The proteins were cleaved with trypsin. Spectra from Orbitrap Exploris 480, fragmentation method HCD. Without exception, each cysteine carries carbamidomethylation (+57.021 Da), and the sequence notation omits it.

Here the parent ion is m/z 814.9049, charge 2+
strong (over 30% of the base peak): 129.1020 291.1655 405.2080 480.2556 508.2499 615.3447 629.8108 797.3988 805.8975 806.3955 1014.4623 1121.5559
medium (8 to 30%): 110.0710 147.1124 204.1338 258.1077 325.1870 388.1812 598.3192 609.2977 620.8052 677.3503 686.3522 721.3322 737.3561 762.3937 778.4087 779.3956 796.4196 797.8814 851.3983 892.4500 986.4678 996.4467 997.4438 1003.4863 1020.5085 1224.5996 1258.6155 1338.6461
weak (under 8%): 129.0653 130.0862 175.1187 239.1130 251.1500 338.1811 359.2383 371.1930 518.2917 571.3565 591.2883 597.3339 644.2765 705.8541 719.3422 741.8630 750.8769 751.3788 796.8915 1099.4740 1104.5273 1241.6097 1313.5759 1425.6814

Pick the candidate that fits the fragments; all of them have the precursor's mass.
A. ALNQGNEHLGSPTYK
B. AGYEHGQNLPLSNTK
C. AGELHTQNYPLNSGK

C. Matched b and y ion counts: 3 for A, 5 for B and 25 for C.

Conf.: confident
Fragment annotation: 110.07 -> Imm-H, 129.07 -> b(2), 129.10 -> y(1)-H2O, 130.09 -> y(1)-NH3, 147.11 -> y(1), 204.13 -> y(2), 239.11 -> internal-HT, 251.15 -> internal-LH, 258.11 -> b(3), 291.17 -> y(3), 325.19 -> internal-PLN, 371.19 -> b(4), 388.18 -> y(4)-NH3, 405.21 -> y(4), 480.26 -> a(5), 508.25 -> b(5), 518.29 -> y(5), 591.29 -> b(6)-H2O, 597.33 -> y(6)-H2O, 598.32 -> y(6)-NH3, 609.30 -> b(6), 615.34 -> y(6), 620.81 -> y(11)-H2O^2+, 629.81 -> y(11)^2+, 677.35 -> y(12)-H2O^2+, 686.35 -> y(12)^2+, 719.34 -> b(7)-H2O, 737.36 -> b(7), 750.88 -> y(13)^2+, 751.38 -> y(13)^2+ M+1, 778.41 -> y(7), 805.90 -> precursor-H2O^2+, 806.40 -> precursor-NH3^2+, 851.40 -> b(8), 892.45 -> y(8), 986.47 -> a(9), 996.45 -> b(9)-H2O, 997.44 -> b(9)-NH3, 1003.49 -> y(9)-NH3, 1014.46 -> b(9), 1020.51 -> y(9), 1104.53 -> y(10)-NH3, 1121.56 -> y(10), 1224.60 -> b(11), 1258.62 -> y(11), 1338.65 -> b(12), 1425.68 -> b(13)